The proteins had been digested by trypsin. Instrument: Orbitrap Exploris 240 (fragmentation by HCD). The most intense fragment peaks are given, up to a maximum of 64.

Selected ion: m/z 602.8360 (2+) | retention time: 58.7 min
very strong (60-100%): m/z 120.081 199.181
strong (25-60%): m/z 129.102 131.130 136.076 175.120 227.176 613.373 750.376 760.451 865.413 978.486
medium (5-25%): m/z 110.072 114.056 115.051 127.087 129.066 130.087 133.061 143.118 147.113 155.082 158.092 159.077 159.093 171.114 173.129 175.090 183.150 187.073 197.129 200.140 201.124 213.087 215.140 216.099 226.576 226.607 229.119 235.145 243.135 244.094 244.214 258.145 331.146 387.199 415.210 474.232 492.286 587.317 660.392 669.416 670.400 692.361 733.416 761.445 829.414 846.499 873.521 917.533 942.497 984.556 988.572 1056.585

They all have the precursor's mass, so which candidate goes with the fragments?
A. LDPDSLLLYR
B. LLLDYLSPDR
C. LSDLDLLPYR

B.

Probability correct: 99%
Peak labels: 175.120 (y1 +R), 387.199 (y3 +PD), 474.232 (y4 +S), 587.317 (y5 +L), 750.376 (y6 +Y), 865.413 (y7 +D), 978.486 (y8 +L), 227.176 (b2 +LL), 158.092 (y1-NH3), 199.181 (a2), 136.076 (Y immonium)